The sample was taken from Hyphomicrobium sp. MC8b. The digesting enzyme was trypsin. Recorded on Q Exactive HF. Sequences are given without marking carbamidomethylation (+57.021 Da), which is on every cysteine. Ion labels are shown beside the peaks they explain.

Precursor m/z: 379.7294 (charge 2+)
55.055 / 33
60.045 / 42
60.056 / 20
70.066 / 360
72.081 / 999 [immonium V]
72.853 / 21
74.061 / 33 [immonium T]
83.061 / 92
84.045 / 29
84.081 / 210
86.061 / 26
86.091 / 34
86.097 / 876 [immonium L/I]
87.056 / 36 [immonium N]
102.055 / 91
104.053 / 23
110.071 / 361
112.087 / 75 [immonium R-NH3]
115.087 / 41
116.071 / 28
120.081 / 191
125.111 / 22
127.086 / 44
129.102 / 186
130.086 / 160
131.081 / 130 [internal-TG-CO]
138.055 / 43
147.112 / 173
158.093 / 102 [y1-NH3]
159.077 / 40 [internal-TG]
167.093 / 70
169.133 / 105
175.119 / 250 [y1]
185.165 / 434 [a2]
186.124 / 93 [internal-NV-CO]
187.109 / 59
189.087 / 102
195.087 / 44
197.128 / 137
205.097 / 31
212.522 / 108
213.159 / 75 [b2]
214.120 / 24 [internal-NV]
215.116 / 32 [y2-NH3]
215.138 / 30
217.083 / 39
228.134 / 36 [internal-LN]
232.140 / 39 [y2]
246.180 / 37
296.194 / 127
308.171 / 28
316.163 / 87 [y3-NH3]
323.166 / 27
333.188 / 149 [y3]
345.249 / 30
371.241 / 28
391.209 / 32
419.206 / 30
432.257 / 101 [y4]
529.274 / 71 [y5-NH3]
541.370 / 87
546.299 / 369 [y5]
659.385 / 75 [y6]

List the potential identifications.
VLNVTGR
Probability correct: 99%

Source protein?
Phosphoribosylamine--glycine ligase (purD, A0A1I7NLM0, Hyphomicrobium facile), residues 380 to 386; it is shared, with other genes numbering 1.

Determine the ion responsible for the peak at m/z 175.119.
Ion y1 is the peak at m/z 175.119: the last residue (R), charge 1+.